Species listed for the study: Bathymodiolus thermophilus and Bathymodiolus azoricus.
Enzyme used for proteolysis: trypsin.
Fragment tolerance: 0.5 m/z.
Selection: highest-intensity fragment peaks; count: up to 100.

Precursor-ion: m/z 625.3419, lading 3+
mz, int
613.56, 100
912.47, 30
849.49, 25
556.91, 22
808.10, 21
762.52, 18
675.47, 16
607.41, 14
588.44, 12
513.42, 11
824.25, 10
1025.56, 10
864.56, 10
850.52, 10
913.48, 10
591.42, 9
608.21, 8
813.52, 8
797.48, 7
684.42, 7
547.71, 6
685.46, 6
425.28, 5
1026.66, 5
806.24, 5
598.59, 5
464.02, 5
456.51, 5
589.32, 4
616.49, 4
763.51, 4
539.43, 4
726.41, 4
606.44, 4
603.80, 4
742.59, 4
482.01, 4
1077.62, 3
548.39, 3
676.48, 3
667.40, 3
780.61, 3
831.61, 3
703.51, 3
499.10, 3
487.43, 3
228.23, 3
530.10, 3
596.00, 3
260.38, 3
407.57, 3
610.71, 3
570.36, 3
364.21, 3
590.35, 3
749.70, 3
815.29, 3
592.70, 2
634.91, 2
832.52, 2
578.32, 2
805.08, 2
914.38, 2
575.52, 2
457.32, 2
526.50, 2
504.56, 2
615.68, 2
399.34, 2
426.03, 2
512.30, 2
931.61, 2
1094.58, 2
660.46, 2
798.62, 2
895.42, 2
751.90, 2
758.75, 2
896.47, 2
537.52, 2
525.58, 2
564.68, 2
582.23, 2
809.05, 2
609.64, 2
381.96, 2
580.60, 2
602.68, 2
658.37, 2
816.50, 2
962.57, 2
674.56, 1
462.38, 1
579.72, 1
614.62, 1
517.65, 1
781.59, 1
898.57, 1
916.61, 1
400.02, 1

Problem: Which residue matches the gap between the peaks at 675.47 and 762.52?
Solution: The gap comes to 87.05. The residue that fits is serine (S), residue mass 87.03.

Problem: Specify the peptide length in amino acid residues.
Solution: Residues: 17.

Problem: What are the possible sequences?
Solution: LNLDDLLDISSSTNLLK
Chance of being right: 0.99

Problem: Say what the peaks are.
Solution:
228.23  b2
260.38  y2
425.28  y8^2
482.01  y9^2
487.43  y4
513.42  b9^2
539.43  y10^2
556.91  b10^2
570.36  y5-18
588.44  y5
589.32  y5 M+1
591.42  b11-18^2
596.00  y11^2
667.40  b6-17
675.47  y6
676.48  y6 M+1
684.42  b6
762.52  y7
763.51  y7 M+1
797.48  b7
798.62  b7 M+1
808.10  b15^2
824.25  y15^2
849.49  y8
850.52  y8 M+1
864.56  b16^2
912.47  b8
913.48  b8 M+1
1025.56  b9
1026.66  b9 M+1
1077.62  y10